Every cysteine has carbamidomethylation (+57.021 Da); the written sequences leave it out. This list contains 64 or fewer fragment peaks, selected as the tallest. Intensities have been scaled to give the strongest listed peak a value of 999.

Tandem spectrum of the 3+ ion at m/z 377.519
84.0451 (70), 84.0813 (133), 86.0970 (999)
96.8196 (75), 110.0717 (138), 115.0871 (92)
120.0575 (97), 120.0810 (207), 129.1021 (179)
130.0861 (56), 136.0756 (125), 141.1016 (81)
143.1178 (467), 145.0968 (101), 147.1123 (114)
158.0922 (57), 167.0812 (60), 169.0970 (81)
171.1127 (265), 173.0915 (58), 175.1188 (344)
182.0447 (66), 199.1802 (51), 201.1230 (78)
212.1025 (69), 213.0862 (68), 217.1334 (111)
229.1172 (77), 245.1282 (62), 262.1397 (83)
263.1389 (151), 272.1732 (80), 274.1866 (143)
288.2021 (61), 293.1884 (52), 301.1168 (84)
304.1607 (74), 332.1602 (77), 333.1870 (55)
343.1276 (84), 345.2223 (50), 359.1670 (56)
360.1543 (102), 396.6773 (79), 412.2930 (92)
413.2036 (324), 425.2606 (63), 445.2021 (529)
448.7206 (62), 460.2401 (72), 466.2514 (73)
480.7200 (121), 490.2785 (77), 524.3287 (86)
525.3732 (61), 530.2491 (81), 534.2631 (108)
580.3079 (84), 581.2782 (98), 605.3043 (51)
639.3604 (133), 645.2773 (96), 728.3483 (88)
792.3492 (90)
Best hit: VAAPFDHM[Oxidation]AR [fairly confident] or VAAPFDH[Oxidation]MAR [doubtful]
The peaks do not settle the modification site.
Modified residues: oxidation on M8
Molecular formula: C49H75N15O14S
Monoisotopic mass: 1129.5339 Da
Intensity explained: 40%
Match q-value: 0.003
Observed mass: 1129.535 Da
Order taken from the database: V1-A2, H7-A9
Peak identities, taking the likeliest candidate:
445.2021,y(7)++
143.1178,a(2)
175.1188,y(1)
413.2036,y(7)-CH4SO++
171.1127,b(2)
120.0810,Imm-F
110.0717,Imm-H
480.7200,y(8)++
360.1543,internal PFD
581.2782,y(5)-CH4SO
645.2773,y(5)
792.3492,y(6)
728.3483,y(6)-CH4SO
530.2491,y(4)
396.6773,y(6)++
466.2514,y(4)-CH4SO
448.7206,y(8)-CH4SO++
158.0922,y(1)-NH3

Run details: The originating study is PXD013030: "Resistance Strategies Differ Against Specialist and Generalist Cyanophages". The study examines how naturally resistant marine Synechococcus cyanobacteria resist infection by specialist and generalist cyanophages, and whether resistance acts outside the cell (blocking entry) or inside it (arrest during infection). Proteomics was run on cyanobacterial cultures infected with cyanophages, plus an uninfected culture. Recorded for this sample: organism: Synechococcus; treatment: cyanophage infection. The proteins underwent trypsin digestion. The instrument in this experiment was Q Exactive; ions were fragmented by HCD.